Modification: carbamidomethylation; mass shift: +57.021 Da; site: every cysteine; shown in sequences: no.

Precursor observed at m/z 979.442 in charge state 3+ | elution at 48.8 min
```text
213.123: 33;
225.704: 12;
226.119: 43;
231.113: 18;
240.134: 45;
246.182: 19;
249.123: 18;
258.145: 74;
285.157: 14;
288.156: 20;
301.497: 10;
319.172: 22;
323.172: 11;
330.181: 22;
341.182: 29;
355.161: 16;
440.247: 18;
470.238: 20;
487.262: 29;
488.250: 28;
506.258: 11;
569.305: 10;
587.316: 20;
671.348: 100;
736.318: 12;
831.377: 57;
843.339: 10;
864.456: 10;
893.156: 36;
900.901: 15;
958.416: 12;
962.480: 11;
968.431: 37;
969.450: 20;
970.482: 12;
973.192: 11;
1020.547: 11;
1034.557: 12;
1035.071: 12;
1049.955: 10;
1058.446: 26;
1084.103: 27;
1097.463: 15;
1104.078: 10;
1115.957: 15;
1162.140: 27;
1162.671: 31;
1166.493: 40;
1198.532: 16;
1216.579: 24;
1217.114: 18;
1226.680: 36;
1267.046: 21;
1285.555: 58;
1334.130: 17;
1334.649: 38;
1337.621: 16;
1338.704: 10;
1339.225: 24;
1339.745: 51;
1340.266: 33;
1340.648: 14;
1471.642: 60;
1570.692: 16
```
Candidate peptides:
1) SAVFTVTDAEDETVWSTEHCPSPAGSR (prob. 0.99)
Elemental formula: C124H186N34O47S; Theoretical neutral mass: 2935.2930 Da; Intensity explained: 52%; Order taken from the database: S1-V3, F4-T5, A9-E10, E12-T13, P21-S22, P23-A24, G25-R27
Fragment annotation:
226.119,internal PAG
231.113,internal FT-H2O
240.134,b3-H2O
249.123,internal FT
258.145,b3
319.172,y3
470.238,y5-NH3
487.262,y5
488.250,b5-H2O
506.258,b5
587.316,b6-H2O
671.348,y7
736.318,y13++
831.377,y8
900.901,y16++
958.416,y17++
968.431,y9
1049.955,y19-NH3++
1058.446,y19++
1097.463,y10
1115.957,y20++
1166.493,y21++
1198.532,y11
1285.555,y12
1471.642,y13
1570.692,y14

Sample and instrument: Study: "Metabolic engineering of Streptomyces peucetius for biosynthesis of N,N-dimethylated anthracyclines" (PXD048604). Biological source: Streptomyces peucetius subsp. caesius. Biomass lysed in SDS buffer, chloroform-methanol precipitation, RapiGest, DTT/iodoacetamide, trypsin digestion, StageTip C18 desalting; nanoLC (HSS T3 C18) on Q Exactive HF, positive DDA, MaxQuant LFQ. The sample was digested using trypsin. Note that the data were acquired on Q Exactive HF with HCD fragmentation.